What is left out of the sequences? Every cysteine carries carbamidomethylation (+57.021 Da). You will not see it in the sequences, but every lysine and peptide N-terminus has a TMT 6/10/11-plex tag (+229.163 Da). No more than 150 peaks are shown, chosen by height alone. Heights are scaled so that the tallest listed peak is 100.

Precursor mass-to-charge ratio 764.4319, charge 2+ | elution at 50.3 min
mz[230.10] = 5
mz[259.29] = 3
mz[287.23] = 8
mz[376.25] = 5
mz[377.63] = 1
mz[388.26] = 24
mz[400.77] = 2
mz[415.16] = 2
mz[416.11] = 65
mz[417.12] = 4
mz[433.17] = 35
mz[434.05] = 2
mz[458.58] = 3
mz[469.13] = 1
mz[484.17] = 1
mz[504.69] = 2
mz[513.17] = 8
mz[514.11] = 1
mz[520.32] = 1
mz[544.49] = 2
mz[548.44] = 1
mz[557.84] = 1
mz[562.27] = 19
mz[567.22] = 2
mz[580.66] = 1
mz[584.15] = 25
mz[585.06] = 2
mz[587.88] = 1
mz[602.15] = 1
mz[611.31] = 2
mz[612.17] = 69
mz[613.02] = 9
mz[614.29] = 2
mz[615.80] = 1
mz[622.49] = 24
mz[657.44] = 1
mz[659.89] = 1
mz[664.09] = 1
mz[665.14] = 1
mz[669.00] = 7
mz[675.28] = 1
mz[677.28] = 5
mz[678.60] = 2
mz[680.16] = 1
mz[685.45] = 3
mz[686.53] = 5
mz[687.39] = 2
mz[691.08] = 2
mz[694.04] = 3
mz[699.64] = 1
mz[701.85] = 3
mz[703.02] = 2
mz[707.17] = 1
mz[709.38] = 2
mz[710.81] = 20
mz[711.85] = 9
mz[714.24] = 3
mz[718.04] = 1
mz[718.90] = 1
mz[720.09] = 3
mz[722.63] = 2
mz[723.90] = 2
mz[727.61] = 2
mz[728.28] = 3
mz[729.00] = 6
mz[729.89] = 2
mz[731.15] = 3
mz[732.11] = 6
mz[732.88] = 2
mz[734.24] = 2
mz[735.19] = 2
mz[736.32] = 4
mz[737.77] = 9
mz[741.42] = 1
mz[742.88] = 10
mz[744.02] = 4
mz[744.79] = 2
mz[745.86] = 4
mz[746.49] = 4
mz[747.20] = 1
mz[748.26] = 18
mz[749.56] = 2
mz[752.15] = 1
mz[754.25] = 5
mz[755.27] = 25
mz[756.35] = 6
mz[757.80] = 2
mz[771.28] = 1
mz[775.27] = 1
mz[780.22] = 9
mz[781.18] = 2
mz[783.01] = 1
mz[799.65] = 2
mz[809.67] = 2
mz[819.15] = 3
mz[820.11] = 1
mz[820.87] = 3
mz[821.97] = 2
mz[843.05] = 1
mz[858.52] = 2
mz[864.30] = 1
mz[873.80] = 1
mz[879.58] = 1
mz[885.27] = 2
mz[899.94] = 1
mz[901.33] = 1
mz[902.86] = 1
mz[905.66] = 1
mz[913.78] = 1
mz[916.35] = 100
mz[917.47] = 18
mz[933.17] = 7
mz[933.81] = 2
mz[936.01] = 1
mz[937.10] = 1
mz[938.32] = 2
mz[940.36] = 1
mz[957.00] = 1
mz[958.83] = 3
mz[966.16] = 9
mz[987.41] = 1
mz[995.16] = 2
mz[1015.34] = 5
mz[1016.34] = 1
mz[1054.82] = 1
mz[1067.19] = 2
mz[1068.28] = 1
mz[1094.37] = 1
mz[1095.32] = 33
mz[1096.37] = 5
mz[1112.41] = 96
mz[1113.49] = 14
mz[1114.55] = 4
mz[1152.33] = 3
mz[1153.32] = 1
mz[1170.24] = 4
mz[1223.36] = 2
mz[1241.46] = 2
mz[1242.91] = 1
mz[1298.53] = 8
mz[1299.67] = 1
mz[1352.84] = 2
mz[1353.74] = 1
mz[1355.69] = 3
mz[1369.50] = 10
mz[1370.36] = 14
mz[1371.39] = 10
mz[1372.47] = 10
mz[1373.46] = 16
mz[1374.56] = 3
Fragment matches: 376.25 = y(1), 433.17 = y(2), 562.27 = y(3), 748.26 = y(4), 916.35 = y(6), 1015.34 = y(7), 1112.41 = y(8), 1241.46 = y(9), 287.23 = b(1), 416.11 = b(2), 513.17 = b(3), 612.17 = b(4), 709.38 = b(5), 780.22 = b(6), 966.16 = b(7), 1095.32 = b(8), 1152.33 = b(9), 731.15 = y(4)-NH3, 388.26 = a(2), 584.15 = a(4), 755.27 = p-H2O^2, 417.12 = b(2) M+1, 434.05 = y(2) M+1, 514.11 = b(3) M+1, 613.02 = b(4) M+1, 781.18 = b(6) M+1, 917.47 = y(6) M+1, 1016.34 = y(7) M+1, 1096.37 = b(8) M+1, 1113.49 = y(8) M+1, 1153.32 = b(9) M+1
Suggested sequence: GEPVPAWEGK (99%)
PTMs: only the fixed ones; Chemical formula: C65[13C]8H112N14[15N]2O19; Calculated mass: 1526.8499 Da; Bond coverage: 9 of 9; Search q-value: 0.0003; Source protein: Microtubule-associated protein 1A (Map1a, Q9QYR6); Species: Mus musculus; Neutral mass: 1526.849 Da; Order not fixed by the main ion series: none

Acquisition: The material is from Mus musculus. The digest was prepared with trypsin. The peptide ions were fragmented by CID. Fragments were measured at unit resolution, so match them within 0.5 m/z.